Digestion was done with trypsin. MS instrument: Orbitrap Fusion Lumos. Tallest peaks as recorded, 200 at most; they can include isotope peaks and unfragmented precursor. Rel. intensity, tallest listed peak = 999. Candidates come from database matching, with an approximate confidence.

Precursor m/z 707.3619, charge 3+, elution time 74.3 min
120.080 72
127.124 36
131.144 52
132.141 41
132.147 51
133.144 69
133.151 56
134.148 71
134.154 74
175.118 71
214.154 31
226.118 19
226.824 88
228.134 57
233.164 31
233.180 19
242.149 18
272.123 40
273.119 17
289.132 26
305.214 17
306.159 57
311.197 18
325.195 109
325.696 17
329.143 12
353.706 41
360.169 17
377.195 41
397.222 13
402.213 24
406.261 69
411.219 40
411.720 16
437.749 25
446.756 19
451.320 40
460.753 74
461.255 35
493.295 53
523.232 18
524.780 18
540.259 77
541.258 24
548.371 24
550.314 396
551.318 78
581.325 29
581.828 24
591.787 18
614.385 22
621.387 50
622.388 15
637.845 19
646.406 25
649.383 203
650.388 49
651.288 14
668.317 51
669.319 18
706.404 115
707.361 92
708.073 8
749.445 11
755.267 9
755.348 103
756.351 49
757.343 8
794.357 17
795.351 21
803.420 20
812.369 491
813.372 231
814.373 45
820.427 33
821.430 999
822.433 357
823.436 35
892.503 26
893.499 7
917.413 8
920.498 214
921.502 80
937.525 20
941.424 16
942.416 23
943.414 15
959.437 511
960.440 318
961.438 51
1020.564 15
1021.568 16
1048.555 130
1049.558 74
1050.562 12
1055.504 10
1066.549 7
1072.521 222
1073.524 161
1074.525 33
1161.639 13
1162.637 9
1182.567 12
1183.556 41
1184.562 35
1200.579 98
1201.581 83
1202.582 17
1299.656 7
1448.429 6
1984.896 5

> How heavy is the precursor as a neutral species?
2119.064 Da, which is the difference m/z − 1.00728 multiplied by 3.

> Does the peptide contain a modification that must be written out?
Yes, namely a TMTpro tag on the N-terminus.

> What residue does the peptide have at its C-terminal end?
Arginine, R.

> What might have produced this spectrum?
(+304.21)-TSGVGDVQLFGSQYAMR
Estimated confidence: 99%

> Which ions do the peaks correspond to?
120.08 -> imm(F), 127.12 -> reporter, 131.14 -> reporter, 132.14 -> reporter, 132.15 -> reporter, 133.14 -> reporter, 133.15 -> reporter, 134.15 -> reporter, 134.15 -> reporter, 175.12 -> y(1), 214.15 -> internal-QL-CO, 228.13 -> internal-VQ, 242.15 -> internal-QL, 272.12 -> internal-VGD, 273.12 -> internal-GSQ, 289.13 -> y(2)-NH3, 305.21 -> cleaved tag, 306.16 -> y(2), 329.14 -> internal-GVGD, 360.17 -> y(3)-NH3, 377.20 -> y(3), 406.26 -> b(1), 493.30 -> b(2), 523.23 -> y(4)-NH3, 540.26 -> y(4), 541.26 -> y(4) isotope, 550.31 -> b(3), 551.32 -> b(3) isotope, 591.79 -> y(10)-H2O++, 621.39 -> a(4), 622.39 -> a(4) isotope, 649.38 -> b(4), 650.39 -> b(4) isotope, 651.29 -> y(5)-NH3, 668.32 -> y(5), 669.32 -> y(5) isotope, 707.36 -> p+++, 755.35 -> y(6), 756.35 -> y(6) isotope, 794.36 -> y(7)-H2O, 803.42 -> b(6)-H2O, 812.37 -> y(7), 813.37 -> y(7) isotope, 814.37 -> y(7) 2nd isotope, 821.43 -> b(6), 822.43 -> b(6) isotope, 823.44 -> b(6) 2nd isotope, 892.50 -> a(7), 893.50 -> a(7) isotope, 920.50 -> b(7), 921.50 -> b(7) isotope, 941.42 -> y(8)-H2O, 942.42 -> y(8)-NH3, 943.41 -> y(8)-NH3 isotope, 959.44 -> y(8), 960.44 -> y(8) isotope, 961.44 -> y(8) 2nd isotope, 1020.56 -> a(8), 1021.57 -> a(8) isotope, 1048.56 -> b(8), 1049.56 -> b(8) isotope, 1050.56 -> b(8) 2nd isotope, 1055.50 -> y(9)-NH3, 1072.52 -> y(9), 1073.52 -> y(9) isotope, 1074.53 -> y(9) 2nd isotope, 1161.64 -> b(9), 1162.64 -> b(9) isotope, 1182.57 -> y(10)-H2O, 1183.56 -> y(10)-NH3, 1184.56 -> y(10)-NH3 isotope, 1200.58 -> y(10), 1201.58 -> y(10) isotope, 1202.58 -> y(10) 2nd isotope, 1299.66 -> y(11)